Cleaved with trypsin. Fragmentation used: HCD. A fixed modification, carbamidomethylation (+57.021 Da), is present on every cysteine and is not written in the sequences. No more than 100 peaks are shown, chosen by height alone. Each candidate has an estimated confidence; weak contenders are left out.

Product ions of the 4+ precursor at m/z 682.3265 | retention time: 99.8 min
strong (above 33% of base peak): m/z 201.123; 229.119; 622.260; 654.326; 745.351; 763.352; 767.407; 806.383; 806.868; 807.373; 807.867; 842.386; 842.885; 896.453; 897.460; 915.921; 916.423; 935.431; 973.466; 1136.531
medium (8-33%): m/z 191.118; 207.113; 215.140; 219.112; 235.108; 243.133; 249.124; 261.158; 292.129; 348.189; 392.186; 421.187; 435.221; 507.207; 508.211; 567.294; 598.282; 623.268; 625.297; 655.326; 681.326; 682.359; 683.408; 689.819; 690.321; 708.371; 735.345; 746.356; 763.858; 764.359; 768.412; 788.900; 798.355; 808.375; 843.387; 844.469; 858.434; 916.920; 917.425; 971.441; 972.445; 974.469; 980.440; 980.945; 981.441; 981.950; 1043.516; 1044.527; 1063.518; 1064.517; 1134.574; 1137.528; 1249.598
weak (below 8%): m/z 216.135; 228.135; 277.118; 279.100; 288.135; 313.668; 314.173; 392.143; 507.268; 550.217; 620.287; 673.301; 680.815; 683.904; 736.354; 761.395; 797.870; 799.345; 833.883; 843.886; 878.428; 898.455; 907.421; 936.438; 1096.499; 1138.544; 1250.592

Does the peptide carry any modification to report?
None to report.

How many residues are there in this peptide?
24 residues in total.

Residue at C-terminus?
K = lysine.

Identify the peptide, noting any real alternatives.
SKGYAFIEFASFEDAKEALNSCNK
Match probability: 0.99

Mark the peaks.
int. AF-CO (191.118), int. YA-CO (207.113), int. IE-CO (215.140), b2 (216.135), int. AF (219.112), int. LN (228.135), int. YA (235.108), int. IE (243.133), int. EF-CO (249.124), y2 (261.158), int. EF (277.118), int. GYA (292.129), int. EAL (314.173), int. FED (392.143), y3 (421.187), y4 (508.211), y5 (622.260), y5 isotope (623.268), y11++ (625.297), b6 (654.326), b6 isotope (655.326), y12++ (689.819), y12++ isotope (690.321), y6 (735.345), y6 isotope (736.354), y13++ (763.352), y13++ isotope (763.858), y13++ 2nd isotope (764.359), b7 (767.407), b7 isotope (768.412), y14-H2O++ (797.870), y14-NH3++ (798.355), y7 (806.383), y14++ (806.868), y14++ isotope (807.373), y14++ 2nd isotope (807.867), y14++ 3rd isotope (808.375), y15-NH3++ (833.883), y15++ (842.386), y15++ isotope (842.885), y15++ 2nd isotope (843.387), y15++ 3rd isotope (843.886), b8-H2O (878.428), b8 (896.453), b8 isotope (897.460), y16-NH3++ (907.421), y16++ (915.921), y16++ isotope (916.423), y16++ 2nd isotope (916.920), y16++ 3rd isotope (917.425), y8 (935.431), y8 isotope (936.438), y17-H2O++ (971.441), y17++ (980.440), y17++ isotope (980.945), y17++ 2nd isotope (981.441), y17++ 3rd isotope (981.950), b9 (1043.516), b9 isotope (1044.527), y9 (1063.518), y9 isotope (1064.517), y10 (1134.574), y11 (1249.598), y11 isotope (1250.592)

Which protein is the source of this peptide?
Nucleolin (NCL, P19338), residues 522 to 545.

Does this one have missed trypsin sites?
The count is 2, after K2 and K16.

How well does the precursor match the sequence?
Calculation gives m/z 682.3246, hence an error of +2.8 ppm.